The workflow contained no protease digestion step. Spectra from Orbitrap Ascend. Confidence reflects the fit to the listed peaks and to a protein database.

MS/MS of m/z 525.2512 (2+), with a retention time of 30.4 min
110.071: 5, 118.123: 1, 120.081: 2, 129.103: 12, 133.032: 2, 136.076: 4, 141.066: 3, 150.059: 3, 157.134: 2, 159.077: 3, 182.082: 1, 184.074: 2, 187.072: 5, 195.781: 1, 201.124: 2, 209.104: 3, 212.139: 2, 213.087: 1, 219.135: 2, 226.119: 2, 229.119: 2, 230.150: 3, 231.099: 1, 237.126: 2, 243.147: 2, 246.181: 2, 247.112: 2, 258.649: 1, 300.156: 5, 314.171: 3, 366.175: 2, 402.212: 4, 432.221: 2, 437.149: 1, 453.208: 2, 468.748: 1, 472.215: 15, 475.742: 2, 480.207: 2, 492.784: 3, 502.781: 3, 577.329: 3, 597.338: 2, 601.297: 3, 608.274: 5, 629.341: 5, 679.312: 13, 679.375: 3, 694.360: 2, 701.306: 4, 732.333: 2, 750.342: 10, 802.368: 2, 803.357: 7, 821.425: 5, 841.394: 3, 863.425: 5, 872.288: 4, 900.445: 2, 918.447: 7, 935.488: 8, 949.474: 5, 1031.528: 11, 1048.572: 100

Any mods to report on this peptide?
No, nothing to report.

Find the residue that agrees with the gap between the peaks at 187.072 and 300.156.
Taking the difference yields 113.084, in agreement with leucine or isoleucine (L/I), residue mass 113.084.

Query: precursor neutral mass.
Computed: 1048.488 Da. Method: (m/z − 1.00728) × 2.

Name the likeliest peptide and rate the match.
GELAANKSEM
Confidence: 99%

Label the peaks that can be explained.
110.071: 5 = ?, 118.123: 1 = ?, 120.081: 2 = ?, 129.103: 12 = ?, 133.032: 2 = ?, 136.076: 4 = ?, 141.066: 3 = ?, 150.059: 3 = y1, 157.134: 2 = ?, 159.077: 3 = a2, 182.082: 1 = ?, 184.074: 2 = ?, 187.072: 5 = b2, 195.781: 1 = ?, 201.124: 2 = ?, 209.104: 3 = ?, 212.139: 2 = ?, 213.087: 1 = ?, 219.135: 2 = ?, 226.119: 2 = ?, 229.119: 2 = ?, 230.150: 3 = ?, 231.099: 1 = ?, 237.126: 2 = ?, 243.147: 2 = ?, 246.181: 2 = ?, 247.112: 2 = ?, 258.649: 1 = ?, 300.156: 5 = b3, 314.171: 3 = ?, 366.175: 2 = ?, 402.212: 4 = ?, 432.221: 2 = y8^2, 437.149: 1 = ?, 453.208: 2 = ?, 468.748: 1 = ?, 472.215: 15 = ?, 475.742: 2 = ?, 480.207: 2 = ?, 492.784: 3 = ?, 502.781: 3 = ?, 577.329: 3 = ?, 597.338: 2 = ?, 601.297: 3 = ?, 608.274: 5 = y5, 629.341: 5 = ?, 679.312: 13 = y6, 679.375: 3 = ?, 694.360: 2 = ?, 701.306: 4 = ?, 732.333: 2 = y7-H2O, 750.342: 10 = y7, 802.368: 2 = ?, 803.357: 7 = ?, 821.425: 5 = ?, 841.394: 3 = ?, 863.425: 5 = y8, 872.288: 4 = ?, 900.445: 2 = b9, 918.447: 7 = ?, 935.488: 8 = ?, 949.474: 5 = ?, 1031.528: 11 = ?, 1048.572: 100 = ?
Probable co-eluting peptide: VESHIQHSL/2 at m/z 525.27, with y2 = 219.135, b2 = 229.119, b4 = 453.208, y5 = 597.338, y7 = 821.425, b8 = 918.447